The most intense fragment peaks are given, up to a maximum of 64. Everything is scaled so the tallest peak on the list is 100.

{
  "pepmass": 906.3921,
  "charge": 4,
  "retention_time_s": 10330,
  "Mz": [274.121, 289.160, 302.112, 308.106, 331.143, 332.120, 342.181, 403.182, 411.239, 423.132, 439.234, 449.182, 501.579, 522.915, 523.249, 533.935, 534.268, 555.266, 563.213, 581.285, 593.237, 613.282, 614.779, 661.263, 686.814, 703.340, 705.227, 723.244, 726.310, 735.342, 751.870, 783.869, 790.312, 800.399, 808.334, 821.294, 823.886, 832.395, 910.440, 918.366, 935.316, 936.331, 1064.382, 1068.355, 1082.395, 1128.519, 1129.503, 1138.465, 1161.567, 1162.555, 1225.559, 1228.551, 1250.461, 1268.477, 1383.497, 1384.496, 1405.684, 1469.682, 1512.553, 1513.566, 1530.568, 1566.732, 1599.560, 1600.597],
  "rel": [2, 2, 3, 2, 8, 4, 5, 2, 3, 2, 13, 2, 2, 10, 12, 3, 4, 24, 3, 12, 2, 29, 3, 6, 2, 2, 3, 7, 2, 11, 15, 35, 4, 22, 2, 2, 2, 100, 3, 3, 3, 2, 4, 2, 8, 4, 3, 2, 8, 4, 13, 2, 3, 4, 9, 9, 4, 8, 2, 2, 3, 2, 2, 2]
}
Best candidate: TVSDC[Carbamidomethyl]C[Carbamidomethyl]PDFWDFC[Carbamidomethyl]LGVPPPFPPIQGC[Carbamidomethyl]M[Oxidation]HGGR (prob. 99%)
Mods: carbamidomethylation on C5, carbamidomethylation on C6, carbamidomethylation on C13, carbamidomethylation on C26 and oxidation on M27; Calculated monoisotopic mass: 3621.5396 Da; Matched intensity: 89%; Stretches of unproven order: T1-D4, P7-D8, C13-L14, G15-V16, P21-I23, G25-H28, G29-R31
Peak labels: 274.121 -> internal C[Carbamidomethyl]L | 289.160 -> y3 | 302.112 -> internal WD | 308.106 -> internal FC[Carbamidomethyl] | 331.143 -> internal C[Carbamidomethyl]LG | 342.181 -> internal PPF | 403.182 -> b4 | 423.132 -> internal DFC[Carbamidomethyl] | 439.234 -> internal PPPF | 449.182 -> internal DFW | 522.915 -> y14³⁺ | 523.249 -> y14³⁺ M+1 | 555.266 -> y15³⁺ | 563.213 -> b5 | 581.285 -> y11-CH4SO²⁺ | 613.282 -> y11²⁺ | 661.263 -> internal PDFWD | 686.814 -> y12²⁺ | 703.340 -> y13-CH4SO²⁺ | 705.227 -> b6-H2O | 723.244 -> b6 | 726.310 -> y7-CH4SO | 735.342 -> y13²⁺ | 751.870 -> y14-CH4SO²⁺ | 783.869 -> y14²⁺ | 790.312 -> y7 | 800.399 -> y15-CH4SO²⁺ | 808.334 -> internal PDFWDF | 823.886 -> y15-NH3²⁺ | 832.395 -> y15²⁺ | 910.440 -> y17²⁺ | 918.366 -> y8 | 935.316 -> b8 | 1064.382 -> b9-H2O | 1082.395 -> b9 | 1225.559 -> y11 | 1250.461 -> b10-H2O | 1268.477 -> b10 | 1383.497 -> b11 | 1384.496 -> b11 M+1 | 1405.684 -> y13-CH4SO | 1469.682 -> y13 | 1512.553 -> b12-H2O | 1513.566 -> b12-H2O M+1 | 1530.568 -> b12 | 1566.732 -> y14

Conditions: Source organism: Homo sapiens. Digested with trypsin. For these spectra the fragmentation method was HCD.